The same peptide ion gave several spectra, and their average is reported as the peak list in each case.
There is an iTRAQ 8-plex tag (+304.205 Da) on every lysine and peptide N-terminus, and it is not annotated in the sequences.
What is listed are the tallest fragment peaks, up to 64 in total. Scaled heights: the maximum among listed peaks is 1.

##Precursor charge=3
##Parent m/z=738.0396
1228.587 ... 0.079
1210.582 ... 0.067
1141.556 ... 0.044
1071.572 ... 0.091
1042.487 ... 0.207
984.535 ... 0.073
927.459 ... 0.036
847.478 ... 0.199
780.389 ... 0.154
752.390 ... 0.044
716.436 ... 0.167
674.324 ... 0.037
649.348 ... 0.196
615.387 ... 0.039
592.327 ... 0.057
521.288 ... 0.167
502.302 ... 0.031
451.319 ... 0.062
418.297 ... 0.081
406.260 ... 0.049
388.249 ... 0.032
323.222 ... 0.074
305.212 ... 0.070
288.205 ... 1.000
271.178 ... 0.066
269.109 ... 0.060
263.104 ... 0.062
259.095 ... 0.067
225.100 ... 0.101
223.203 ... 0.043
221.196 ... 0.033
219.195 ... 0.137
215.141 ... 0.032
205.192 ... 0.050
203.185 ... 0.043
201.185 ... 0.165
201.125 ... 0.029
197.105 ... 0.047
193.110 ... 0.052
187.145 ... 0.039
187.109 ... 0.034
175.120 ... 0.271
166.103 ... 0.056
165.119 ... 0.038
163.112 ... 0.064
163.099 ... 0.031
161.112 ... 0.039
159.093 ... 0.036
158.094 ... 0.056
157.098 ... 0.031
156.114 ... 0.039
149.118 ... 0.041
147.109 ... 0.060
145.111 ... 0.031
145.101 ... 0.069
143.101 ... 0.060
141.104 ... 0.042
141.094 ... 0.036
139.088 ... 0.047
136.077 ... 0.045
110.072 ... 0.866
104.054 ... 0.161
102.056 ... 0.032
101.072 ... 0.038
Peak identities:
- 288.21: y2
- 110.07: H immonium
- 175.12: y1
- 1042.49: b7
- 847.48: y7
- 649.35: b4
- 521.29: b2
- 716.44: y6
- 104.05: M immonium
- 780.39: b5
- 225.10: int(SH)
- 1071.57: y9
- 1228.59: b9
- 984.54: y8
- 305.21: whole tag
- 1210.58: b9-H2O
- 271.18: y2-NH3
- 263.10: int(FD)
- 269.11: int(HM)
- 592.33: b3
- 158.09: y1-NH3
- 406.26: b1
- 197.11: int(SH-CO)
- 752.39: a5
- 1141.56: b8
- 187.15: int(TI-CO)
- 615.39: y5
- 674.32: b10-H2O^2
- 927.46: b6
- 187.11: int(VS)
- 215.14: int(TI)
- 502.30: y4
Ranked matches:
  TDAGMFDVSHMTIVDLR | 0.99
Mods: only the fixed ones; Cleavages seen: 15 of 16; Protein's organism: Escherichia coli; Residues whose order the peaks leave open: V14-D15

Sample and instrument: Taxon: Escherichia coli. Note that fragmentation was by HCD.